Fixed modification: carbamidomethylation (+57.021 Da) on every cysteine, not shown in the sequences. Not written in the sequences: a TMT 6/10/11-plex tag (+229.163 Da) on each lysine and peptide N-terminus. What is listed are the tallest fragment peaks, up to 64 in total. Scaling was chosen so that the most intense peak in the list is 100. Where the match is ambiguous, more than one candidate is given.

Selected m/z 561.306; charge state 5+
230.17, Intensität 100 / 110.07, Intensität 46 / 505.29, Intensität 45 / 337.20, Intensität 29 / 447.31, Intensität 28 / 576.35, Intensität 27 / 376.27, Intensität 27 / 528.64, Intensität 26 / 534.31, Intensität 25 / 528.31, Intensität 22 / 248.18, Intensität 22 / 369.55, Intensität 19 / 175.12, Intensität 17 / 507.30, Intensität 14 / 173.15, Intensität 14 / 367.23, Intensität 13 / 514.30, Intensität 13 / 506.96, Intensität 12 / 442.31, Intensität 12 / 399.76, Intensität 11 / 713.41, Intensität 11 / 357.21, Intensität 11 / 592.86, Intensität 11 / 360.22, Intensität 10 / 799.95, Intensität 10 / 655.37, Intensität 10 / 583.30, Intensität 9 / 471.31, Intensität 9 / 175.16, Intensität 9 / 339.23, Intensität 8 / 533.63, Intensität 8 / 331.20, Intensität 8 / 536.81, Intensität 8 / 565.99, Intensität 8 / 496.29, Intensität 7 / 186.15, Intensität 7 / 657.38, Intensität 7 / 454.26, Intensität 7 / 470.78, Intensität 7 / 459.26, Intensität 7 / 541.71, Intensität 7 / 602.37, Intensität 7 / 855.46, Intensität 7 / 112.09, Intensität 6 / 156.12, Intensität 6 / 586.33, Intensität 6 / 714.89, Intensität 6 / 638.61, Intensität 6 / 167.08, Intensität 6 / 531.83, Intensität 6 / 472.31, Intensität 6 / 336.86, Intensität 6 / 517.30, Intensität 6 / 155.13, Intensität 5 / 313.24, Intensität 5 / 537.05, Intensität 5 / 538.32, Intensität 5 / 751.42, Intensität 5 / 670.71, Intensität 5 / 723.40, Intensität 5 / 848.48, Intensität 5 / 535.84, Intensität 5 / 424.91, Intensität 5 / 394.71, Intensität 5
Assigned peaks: tag ion = 230.17; Imm-H = 110.07; b5-H3PO4 2+ = 505.29; y2 = 447.31; y3 = 576.35; y1 = 376.27; b1 = 367.23; y4 = 713.41; y4 2+ = 357.21; y6 2+ = 592.86; y10 2+ = 799.95; b3 = 583.30; a1 = 339.23; y10 3+ = 533.63; y11 3+ = 565.99; y7 2+ = 657.38; b2 = 454.26; b4 2+ = 470.78; parent-H3PO4 5+ = 541.71; y9 2+ = 751.42; y11 2+ = 848.48; y5 2+ = 535.84
Top hit: HSEKS(+79.97)PPSTENKHEAK
Assignment confidence: 0.99
Runners-up: -
PTMs: phosphorylation on S5; Chemical formula: C107[13C]16H201N28[15N]4O39P; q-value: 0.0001; Protein's organism: Homo sapiens; Order not fixed by the main ion series: S8-T9

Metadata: The sample under study is from Homo sapiens. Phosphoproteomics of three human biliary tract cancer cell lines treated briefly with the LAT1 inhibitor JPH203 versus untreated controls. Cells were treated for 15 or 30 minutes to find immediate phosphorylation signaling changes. Experimental condition: material: biliary tract cancer cells; strain: KKU-100; time: 15 min; extract: Fe(III)-IMAC phosphopeptide enrichment. The proteins were cleaved with trypsin. The mass spectrometer was Q Exactive.